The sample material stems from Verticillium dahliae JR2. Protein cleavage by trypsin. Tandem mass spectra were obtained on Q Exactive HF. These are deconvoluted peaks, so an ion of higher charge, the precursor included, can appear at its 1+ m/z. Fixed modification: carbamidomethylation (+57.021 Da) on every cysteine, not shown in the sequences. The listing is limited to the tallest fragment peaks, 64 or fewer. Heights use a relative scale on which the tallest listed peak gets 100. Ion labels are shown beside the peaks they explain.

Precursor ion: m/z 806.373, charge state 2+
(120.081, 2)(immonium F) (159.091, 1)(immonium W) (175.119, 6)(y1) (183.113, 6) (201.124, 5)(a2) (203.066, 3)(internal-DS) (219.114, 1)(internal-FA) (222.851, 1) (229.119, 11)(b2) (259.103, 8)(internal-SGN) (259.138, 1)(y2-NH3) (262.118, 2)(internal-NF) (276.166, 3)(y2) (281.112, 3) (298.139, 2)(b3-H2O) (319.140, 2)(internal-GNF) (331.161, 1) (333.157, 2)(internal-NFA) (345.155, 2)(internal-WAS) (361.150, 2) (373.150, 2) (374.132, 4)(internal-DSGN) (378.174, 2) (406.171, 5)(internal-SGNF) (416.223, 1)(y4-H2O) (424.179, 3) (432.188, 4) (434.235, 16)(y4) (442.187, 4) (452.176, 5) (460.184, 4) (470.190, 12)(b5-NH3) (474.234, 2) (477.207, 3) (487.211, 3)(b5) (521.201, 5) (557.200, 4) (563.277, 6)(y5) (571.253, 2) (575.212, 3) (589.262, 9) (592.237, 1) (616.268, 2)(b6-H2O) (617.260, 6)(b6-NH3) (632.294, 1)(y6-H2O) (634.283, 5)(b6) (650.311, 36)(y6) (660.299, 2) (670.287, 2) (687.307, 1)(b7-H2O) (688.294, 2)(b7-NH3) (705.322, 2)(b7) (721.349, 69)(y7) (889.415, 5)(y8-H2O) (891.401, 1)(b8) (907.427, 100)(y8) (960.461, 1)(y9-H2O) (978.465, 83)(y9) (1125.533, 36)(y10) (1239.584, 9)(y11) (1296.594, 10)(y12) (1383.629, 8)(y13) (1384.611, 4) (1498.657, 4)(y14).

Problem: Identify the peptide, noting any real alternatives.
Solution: LDSGNFAWASEGTTR
Reliability: high, 99%

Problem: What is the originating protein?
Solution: 40S ribosomal protein S8 (VDGE_07517, A0A444RKI7), residues 96 to 110 (other genes whose proteins hold it: 1).

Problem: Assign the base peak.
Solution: The m/z 907.427 peak is y8, meaning the last 8 residues (WASEGTTR), charge 1+.

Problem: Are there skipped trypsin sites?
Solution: No, none.

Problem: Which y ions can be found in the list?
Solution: y1, y2, y4, y5, y6, y7, y8, y9, y10, y11, y12, y13 and y14.